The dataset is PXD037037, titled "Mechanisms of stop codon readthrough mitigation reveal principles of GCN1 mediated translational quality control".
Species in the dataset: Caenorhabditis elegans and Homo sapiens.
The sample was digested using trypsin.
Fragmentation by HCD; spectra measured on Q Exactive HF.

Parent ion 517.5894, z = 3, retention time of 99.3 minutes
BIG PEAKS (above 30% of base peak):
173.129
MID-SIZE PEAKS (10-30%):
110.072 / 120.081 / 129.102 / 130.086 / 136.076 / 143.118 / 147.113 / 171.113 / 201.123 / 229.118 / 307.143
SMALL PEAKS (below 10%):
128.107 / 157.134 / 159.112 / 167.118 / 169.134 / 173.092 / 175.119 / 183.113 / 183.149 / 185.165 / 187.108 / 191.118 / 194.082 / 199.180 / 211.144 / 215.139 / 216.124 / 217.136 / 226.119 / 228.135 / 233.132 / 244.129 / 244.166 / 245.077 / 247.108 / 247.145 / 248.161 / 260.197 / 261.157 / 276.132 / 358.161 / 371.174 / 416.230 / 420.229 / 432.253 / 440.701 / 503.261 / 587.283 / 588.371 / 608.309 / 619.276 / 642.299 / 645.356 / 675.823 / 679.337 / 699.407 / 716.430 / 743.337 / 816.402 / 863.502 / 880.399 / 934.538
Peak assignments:
ion	m/z
y1 +K	147.113
y2 +N	261.157
y5 +AM[Oxidation]Y	642.299
y6 +T	743.337
y7 +H	880.399
y7^2	440.701
y10^2 +DEI	619.276
y11^2 +L	675.823
b2 +SL	201.123
y1-H2O	129.102
y1-NH3	130.086
y2-NH3	244.129
y6-CH4SO	679.337
y7-CH4SO	816.402
y10-CH4SO^2	587.283
b2-H2O	183.113
a2	173.129
internal TA	173.092
internal LD	229.118
internal DE	245.077
internal LDE	358.161
imm H	110.072
imm Y	136.076
Candidates:
1. SLLDEIHTAM[Oxidation]YNK	firm, 99%
Error: +1.1 ppm
Cleavages seen: 7 of 12
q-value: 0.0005
Probably co-isolated: VAFQNLITK, charge 2, m/z 517.31; its peaks: b2 171.113, y2 248.161, y5 588.371, y6 716.430, y7 863.502, y8 934.538